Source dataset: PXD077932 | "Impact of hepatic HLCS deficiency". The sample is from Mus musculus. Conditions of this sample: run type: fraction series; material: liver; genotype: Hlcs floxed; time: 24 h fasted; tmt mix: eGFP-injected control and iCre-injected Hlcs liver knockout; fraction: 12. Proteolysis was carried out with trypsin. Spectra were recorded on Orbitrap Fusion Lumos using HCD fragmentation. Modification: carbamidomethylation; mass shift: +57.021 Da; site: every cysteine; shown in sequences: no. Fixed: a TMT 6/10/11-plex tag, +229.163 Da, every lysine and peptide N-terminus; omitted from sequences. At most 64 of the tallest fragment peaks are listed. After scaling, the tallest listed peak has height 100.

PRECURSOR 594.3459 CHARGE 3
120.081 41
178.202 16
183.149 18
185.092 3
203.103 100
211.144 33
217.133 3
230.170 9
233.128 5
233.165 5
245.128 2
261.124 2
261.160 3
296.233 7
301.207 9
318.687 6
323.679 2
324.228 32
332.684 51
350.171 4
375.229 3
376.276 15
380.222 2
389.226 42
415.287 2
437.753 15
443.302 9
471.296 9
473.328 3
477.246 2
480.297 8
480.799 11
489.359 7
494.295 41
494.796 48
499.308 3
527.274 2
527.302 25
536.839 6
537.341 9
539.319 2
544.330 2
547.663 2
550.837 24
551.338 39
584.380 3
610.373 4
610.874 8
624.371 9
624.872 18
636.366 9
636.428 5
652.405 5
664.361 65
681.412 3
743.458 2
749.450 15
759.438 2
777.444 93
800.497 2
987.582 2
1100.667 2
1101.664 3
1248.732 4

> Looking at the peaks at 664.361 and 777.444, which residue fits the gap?
Subtraction gives 113.083, which matches the residue mass of leucine or isoleucine (L/I) (113.084).

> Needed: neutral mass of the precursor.
1780.016 Da, found by subtracting 1.00728 from the m/z and multiplying the difference by 3.

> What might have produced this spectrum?
APEHIPLLFIAFPS [near certain, 99%]

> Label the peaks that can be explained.
203.10 → y2
350.17 → y3
301.21 → b1
527.30 → b3
664.36 → b4
332.68 → b4²⁺
777.44 → b5
389.23 → b5²⁺
437.75 → b6²⁺
987.58 → b7
494.30 → b7²⁺
1100.67 → b8
550.84 → b8²⁺
624.37 → b9²⁺
185.09 → y2-H2O
323.68 → b4-H2O²⁺
759.44 → b5-H2O
380.22 → b5-H2O²⁺
499.31 → a3
636.37 → a4
749.45 → a5
183.15 → internal IP-CO
211.14 → internal IP
217.13 → internal FP-CO
233.17 → internal LF-CO
245.13 → internal FP
261.16 → internal LF
324.23 → internal IPL
471.30 → internal PLLF
477.25 → internal PEHI
584.38 → internal PLLFI
120.08 → imm. F
230.17 → whole tag
494.80 → b7²⁺ M+1

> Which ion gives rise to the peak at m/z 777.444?
m/z 777.444 is assigned as b5, that is, the first 5 residues (APEHI), charge 1+.

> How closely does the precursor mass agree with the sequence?
Calculated m/z: 594.3448; error: +1.8 ppm.